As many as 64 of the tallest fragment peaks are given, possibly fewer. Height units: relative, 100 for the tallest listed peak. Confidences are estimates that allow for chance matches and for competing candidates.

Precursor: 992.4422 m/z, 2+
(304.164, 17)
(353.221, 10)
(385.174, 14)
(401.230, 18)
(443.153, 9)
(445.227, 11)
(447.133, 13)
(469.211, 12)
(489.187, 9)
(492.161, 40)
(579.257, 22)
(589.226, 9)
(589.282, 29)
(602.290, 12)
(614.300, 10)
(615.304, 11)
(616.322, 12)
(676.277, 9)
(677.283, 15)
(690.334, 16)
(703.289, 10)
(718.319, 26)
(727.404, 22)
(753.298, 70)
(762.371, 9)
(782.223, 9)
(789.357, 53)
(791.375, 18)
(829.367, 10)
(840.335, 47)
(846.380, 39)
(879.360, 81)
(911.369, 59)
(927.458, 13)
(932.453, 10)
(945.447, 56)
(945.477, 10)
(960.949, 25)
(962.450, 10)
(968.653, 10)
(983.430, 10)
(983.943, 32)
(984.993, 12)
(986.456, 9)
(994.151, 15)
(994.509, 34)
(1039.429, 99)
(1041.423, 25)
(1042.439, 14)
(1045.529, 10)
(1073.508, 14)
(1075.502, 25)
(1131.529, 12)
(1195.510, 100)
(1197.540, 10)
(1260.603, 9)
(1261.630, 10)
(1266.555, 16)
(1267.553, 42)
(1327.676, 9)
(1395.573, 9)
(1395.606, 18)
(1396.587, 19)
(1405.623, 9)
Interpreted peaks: 304.164 (y2); 579.257 (y4); 753.298 (y5); 840.335 (y6); 911.369 (y7); 1039.429 (y8); 1195.510 (y10); 1266.555 (y11); 1395.606 (y12); 879.360 (y15++); 589.282 (b5); 718.319 (b6); 789.357 (b7); 846.380 (b8); 945.447 (b9); 1073.508 (b10); 1405.623 (b13); 927.458 (b9-H2O); 690.334 (a6); 983.430 (parent-H2O++); 983.943 (parent-NH3++)
Rank 1: LLC[+71.0371]GMEAGVQASC[+71.0371]M[+15.9949]QER
Confidence: firm
Mods: propionamide on C3, propionamide on C13 and oxidation on M14
Calculated monoisotopic mass: 1982.8682 Da
Bonds covered: 11 of 16
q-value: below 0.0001
Taxon: Homo sapiens
Measured neutral mass: 1982.870 Da
Residues the ladder does not order: C3-M5, M14-Q15, E16-R17

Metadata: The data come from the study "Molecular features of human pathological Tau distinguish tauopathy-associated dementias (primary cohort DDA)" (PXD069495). The sample was prepared from Homo sapiens. Digest: trypsin. Analysis was carried out on timsTOF Pro.